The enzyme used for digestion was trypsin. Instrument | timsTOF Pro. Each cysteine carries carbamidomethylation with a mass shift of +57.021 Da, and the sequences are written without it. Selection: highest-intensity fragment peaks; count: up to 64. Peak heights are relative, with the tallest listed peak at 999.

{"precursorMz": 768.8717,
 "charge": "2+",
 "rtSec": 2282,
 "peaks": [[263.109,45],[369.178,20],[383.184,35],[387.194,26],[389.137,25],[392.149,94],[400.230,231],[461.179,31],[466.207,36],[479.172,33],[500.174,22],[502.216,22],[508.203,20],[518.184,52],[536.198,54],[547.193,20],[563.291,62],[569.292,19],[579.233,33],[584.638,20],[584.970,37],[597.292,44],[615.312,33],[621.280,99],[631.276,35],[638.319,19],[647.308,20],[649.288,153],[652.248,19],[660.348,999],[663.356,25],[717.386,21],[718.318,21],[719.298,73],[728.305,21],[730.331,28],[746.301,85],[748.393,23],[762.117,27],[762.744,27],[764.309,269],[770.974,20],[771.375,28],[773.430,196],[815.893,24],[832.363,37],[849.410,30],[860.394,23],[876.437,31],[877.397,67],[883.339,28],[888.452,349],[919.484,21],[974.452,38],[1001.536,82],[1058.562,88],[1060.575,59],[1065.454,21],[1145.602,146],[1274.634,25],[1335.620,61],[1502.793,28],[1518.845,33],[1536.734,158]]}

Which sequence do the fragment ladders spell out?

A neutral mass of 1535.729 Da follows from the precursor at m/z 768.8717 with charge 2+.

y series, read from the C-terminus, beginning at water plus a proton (19.018):
y? 400.230: +381.212 = residues not identified by this step
y? 563.291: +163.061 = Y
y? 660.348: +97.057 = P
y? 773.430: +113.082 = L/I
y? 888.452: +115.022 = D
y? 1001.536: +113.084 = L/I
y? 1058.562: +57.026 = G
y? 1145.602: +87.040 = S
y? 1274.634: +129.032 = E
From the last y ion to the whole peptide (MH+): 262.10 = possibly D + F

Starting from a proton (1.007), the b series reads from the N-terminus:
b? 392.149: +391.142 = residues not identified by this step
b? 479.172: +87.023 = S
b? 536.198: +57.026 = G
b? 649.288: +113.090 = L/I
b? 764.309: +115.021 = D
b? 877.397: +113.088 = L/I
b? 974.452: +97.055 = P

Partial sequence: [262.10 Da]ESGLDLPY[381.212 Da]. L is written for L/I.

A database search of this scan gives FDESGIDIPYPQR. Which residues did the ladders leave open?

262.10: FD, 262.095 by calculation
381.212: PQR, 381.212 by calculation
The whole peptide comes to 1535.726 Da, against 1535.729 measured.

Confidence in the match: 0.99
Peaks accounted for: 392.149: b3 | 400.230: y3 | 479.172: b4 | 508.203: a5 | 518.184: b5-18 | 536.198: b5 | 563.291: y4 | 631.276: b6-18 | 649.288: b6 | 660.348: y5 | 746.301: b7-18 | 764.309: b7 | 773.430: y6 | 877.397: b8 | 888.452: y7 | 974.452: b9 | 1001.536: y8 | 1058.562: y9 | 1145.602: y10 | 1274.634: y11 | 1536.734: parent